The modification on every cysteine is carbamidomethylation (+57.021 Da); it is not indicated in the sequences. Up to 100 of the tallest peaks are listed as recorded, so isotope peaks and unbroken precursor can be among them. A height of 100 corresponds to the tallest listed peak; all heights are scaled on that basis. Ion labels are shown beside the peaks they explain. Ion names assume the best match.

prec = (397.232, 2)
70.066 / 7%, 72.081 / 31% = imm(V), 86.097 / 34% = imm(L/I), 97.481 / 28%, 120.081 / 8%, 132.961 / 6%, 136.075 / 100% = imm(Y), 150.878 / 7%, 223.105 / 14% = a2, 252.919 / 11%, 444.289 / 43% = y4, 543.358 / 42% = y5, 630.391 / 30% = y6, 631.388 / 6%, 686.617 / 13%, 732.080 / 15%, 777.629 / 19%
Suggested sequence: YSVGIVR (0.95)
Modified residues: none
Theoretical neutral mass: 792.4494 Da
Explained intensity: 71%
Backbone bonds with an ion: 3 of 6
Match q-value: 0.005
Neutral mass: 792.449 Da

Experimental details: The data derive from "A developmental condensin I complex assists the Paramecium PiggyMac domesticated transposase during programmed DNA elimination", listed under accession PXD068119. Sample origin: Paramecium tetraurelia. enzyme=trypsin. Note that the instrument was timsTOF Pro 2.